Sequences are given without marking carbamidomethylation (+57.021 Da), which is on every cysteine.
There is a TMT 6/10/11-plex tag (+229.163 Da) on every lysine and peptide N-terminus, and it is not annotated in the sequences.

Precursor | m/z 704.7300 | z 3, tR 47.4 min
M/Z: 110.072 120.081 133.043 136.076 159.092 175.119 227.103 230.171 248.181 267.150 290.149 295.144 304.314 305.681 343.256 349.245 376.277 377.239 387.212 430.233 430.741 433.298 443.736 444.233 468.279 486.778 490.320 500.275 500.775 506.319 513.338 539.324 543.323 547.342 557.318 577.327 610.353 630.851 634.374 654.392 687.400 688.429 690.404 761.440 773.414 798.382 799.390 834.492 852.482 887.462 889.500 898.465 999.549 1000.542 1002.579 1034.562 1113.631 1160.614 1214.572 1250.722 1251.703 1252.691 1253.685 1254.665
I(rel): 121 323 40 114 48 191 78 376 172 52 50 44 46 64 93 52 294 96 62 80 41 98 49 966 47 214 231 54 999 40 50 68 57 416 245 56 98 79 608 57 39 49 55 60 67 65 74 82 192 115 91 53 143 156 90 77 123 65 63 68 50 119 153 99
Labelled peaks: 376.277 y1, 433.298 y2, 490.320 y3, 547.342 y4, 634.374 y5, 852.482 y7, 999.549 y8, 500.275 y8++, 468.279 b2, 610.353 b4, 305.681 b4++, 773.414 b5, 387.212 b5++, 887.462 b6, 444.233 b6++, 1000.542 b7, 500.775 b7++, 1113.631 b8, 557.318 b8++, 630.851 b9++, 687.400 y6-H2O, 267.150 int FF-CO, 295.144 int FF, 110.072 H immonium, 120.081 F immonium, 136.076 Y immonium, 230.171 tag ion
Top candidate: THAAYNLLFFASGGGK 99%
Chemical formula: C93[13C]8H152N22[15N]2O25
Theoretical neutral mass: 2111.1570 Da
Precursor mass error: +5.3 ppm
Share of listed intensity explained: 68%
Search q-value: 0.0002
From protein: BOS complex subunit NCLN (Ncln, Q5XIA1)
Position in protein: 264-279
Measured neutral mass: 2111.168 Da
Order not fixed by the main ion series: T1-H2, F10-A11

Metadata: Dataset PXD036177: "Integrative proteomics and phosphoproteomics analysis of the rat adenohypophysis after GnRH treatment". Sample organism: Rattus norvegicus. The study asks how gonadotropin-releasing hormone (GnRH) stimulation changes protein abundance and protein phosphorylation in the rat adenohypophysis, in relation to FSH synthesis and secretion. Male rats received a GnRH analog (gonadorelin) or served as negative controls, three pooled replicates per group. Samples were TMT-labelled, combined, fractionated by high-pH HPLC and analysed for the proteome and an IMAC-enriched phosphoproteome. The sample: material: adenohypophysis; multiplexed conditions: negative control and GnRH (gonadorelin) treated. Proteolysis: trypsin. MS/MS on Q Exactive HF, fragmentation by HCD.